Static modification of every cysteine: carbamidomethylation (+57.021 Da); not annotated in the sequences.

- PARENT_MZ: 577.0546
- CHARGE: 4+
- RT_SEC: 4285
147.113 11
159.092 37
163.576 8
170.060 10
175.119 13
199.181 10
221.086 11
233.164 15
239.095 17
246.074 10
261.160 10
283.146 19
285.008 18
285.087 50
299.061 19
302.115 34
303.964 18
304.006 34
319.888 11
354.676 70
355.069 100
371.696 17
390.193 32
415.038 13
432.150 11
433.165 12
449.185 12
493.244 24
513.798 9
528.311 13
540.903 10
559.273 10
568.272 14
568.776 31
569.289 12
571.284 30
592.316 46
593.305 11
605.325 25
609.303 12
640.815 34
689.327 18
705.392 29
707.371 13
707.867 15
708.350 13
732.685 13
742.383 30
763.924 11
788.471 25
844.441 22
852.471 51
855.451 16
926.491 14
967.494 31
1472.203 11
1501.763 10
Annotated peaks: y1 +R (175.119); y5 (605.325); y6 +H (742.383); y6^2 (371.696); y13^2 (707.371); b5 (571.284); b6 +H (708.350); b6^2 (354.676); b7^2 +A (390.193); b12^2 (640.815); y13^2 isotope (707.867)
Potential peptides:
* RVDAEHALSSVDVAIHSETLR 90%
Mods: none; Monoisotopic mass: 2304.1822 Da; Precursor mass error: +3.1 ppm; Explained intensity: 24%; Bond coverage: 8 of 20; Source protein: Mitochondrial proton/calcium exchanger protein (letm1, Q1LY46); Observed mass: 2304.189 Da
Probably co-isolated: WDFIVM(+15.99)QAK, 2+, precursor 577.29. Ions: y1 (147.113); b2 (302.115); b3 (449.185); y4 (493.244); y5 (592.316); y6 (705.392); y8 (967.494)

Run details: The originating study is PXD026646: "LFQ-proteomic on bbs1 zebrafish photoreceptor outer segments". The biological source of the sample is Danio rerio. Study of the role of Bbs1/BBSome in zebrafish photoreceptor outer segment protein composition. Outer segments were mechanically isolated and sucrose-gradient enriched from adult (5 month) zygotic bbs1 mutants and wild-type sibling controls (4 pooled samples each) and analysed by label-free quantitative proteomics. Proteins were proteolysed with trypsin. Instrument: Q Exactive HF (fragmentation by HCD).